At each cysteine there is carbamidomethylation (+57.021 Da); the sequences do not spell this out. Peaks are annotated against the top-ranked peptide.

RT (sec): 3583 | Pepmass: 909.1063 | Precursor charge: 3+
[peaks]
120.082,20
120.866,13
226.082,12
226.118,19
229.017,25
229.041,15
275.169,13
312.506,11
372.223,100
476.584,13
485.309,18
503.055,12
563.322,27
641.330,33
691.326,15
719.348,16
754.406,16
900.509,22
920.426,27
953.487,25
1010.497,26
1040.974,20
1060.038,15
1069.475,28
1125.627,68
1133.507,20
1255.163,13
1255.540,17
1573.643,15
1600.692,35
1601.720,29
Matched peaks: 275.169 [y3 +GAK] | 372.223 [y4 +P] | 485.309 [y5 +L] | 900.509 [y9] | 1125.627 [y11 +PQ] | 563.322 [y11++] | 691.326 [b5] | 920.426 [b7 +TQ] | 1600.692 [b13] | 226.118 [int. PQ] | 641.330 [int. PQSSQL] | 120.082 [imm(F)]
Suggested sequence: YRDQQTQTSFSEEPQSSQLLPGAK
Match probability: 0.90
Molecular formula: C116H181N33O43 | Calculated monoisotopic mass: 2724.2991 Da | Precursor error: -0.7 ppm | Bonds covered: 7 of 23 | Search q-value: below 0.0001 | Taxon: Homo sapiens | Neutral mass: 2724.297 Da

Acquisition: This one is from Homo sapiens. Recorded for this sample: material: frontal cortex; clinical group: Alzheimer's disease. The peptides come from proteins digested with trypsin. Spectra from Orbitrap Eclipse, fragmentation method HCD.